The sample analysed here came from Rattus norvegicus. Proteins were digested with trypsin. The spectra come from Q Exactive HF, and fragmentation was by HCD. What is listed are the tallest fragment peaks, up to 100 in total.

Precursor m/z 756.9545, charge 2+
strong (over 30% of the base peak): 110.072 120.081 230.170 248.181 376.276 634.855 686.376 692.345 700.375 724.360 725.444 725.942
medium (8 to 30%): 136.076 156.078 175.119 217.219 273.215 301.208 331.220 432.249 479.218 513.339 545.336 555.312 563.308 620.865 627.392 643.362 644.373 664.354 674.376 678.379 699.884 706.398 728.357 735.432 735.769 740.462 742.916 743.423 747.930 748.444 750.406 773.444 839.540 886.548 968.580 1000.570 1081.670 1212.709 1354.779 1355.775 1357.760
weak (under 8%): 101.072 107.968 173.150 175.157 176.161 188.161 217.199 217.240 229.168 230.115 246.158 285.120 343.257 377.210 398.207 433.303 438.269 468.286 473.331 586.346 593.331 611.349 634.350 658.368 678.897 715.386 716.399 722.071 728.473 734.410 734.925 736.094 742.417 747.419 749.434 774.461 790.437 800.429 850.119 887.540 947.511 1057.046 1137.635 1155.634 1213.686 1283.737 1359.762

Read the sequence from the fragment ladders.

The 2+ precursor at m/z 756.9545 corresponds to a neutral mass of 1511.894 Da.

Starting from water plus a proton (19.018), the y series reads from the C-terminus:
y1 376.276: +357.258 = K(+229.16)
y2 513.339: +137.063 = H
y4 740.462: +227.123 = a gap that may be A + R, or L/I + N, or Q + V (this step gives no order)
y5 839.540: +99.078 = V
y6 968.580: +129.040 = E
y7 1081.670: +113.090 = L/I
y8 1212.709: +131.039 = M
Step from the last y ion to MH+: 300.19 = A with the terminal +229.16

b-ion series, N-terminus onward, starting at 1.007 (a proton):
b1 301.208: +300.201 = A with the terminal +229.16
b2 432.249: +131.041 = M
b3 545.336: +113.087 = L/I
b4 674.376: +129.040 = E
b5 773.444: +99.068 = V
b7 1000.570: +227.126 = a gap that may be A + R, or L/I + N, or Q + V (this step gives no order)
b8 1137.635: +137.065 = H
Interval from the last b ion to the full peptide (MH+ less H2O): 357.26 = K(+229.16)

The steps fix [TMT6plex]-AMLEV[gap 227.126]HK[TMT6plex], where a mass stands for residues that they leave open. L = Leu or Ile.

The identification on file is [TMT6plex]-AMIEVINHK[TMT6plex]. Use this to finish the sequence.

IN weighs 227.127, for the gap of 227.126.
Whole peptide: calculated 1511.890 Da, measured 1511.894.

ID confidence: very strong
Fragment ions: 110.07 is immonium H, 230.17 is cleaved tag, 273.22 is a1, 301.21 is b1, 376.28 is y1, 432.25 is b2, 513.34 is y2, 545.34 is b3, 674.38 is b4, 740.46 is y4, 748.44 is precursor-17^2+, 773.44 is b5, 839.54 is y5, 968.58 is y6, 1000.57 is b7, 1081.67 is y7, 1137.64 is b8, 1212.71 is y8